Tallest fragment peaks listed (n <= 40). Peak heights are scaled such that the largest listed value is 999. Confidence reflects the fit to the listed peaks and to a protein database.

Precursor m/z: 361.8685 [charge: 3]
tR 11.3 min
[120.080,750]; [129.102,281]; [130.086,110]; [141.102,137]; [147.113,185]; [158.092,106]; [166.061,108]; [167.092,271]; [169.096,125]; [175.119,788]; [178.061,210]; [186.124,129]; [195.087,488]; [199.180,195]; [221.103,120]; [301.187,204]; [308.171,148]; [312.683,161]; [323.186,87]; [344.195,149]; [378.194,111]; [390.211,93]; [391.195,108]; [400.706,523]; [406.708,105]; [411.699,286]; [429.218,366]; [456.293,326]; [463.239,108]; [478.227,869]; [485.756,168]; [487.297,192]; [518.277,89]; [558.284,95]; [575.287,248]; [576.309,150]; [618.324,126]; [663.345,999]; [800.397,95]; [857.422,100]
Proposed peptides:
1) ILGHK(+57.02)STDR (confidence 90%)
Modified residues: carbamidomethylation on K5; Theoretical neutral mass: 1082.5833 Da; Error: +0.4 ppm; Explained intensity: 54%; Taxon: Mus musculus; Observed mass: 1082.584 Da
Peak annotations:
y1-NH3: 158.092
int GH-CO: 167.092
y1: 175.119
int GH: 195.087
a2: 199.180
int LGH: 308.171
int HK(+57.02): 323.186
y3: 391.195
y6^2+: 400.706
y7^2+: 429.218
y4: 478.227
y8^2+: 485.756
y5: 663.345
y6: 800.397
y7: 857.422

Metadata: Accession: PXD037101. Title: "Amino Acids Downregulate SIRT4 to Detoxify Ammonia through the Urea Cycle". Taxonomy: Mus musculus. Enzyme used for proteolysis: trypsin. Acquisition: HCD on Orbitrap Fusion Lumos.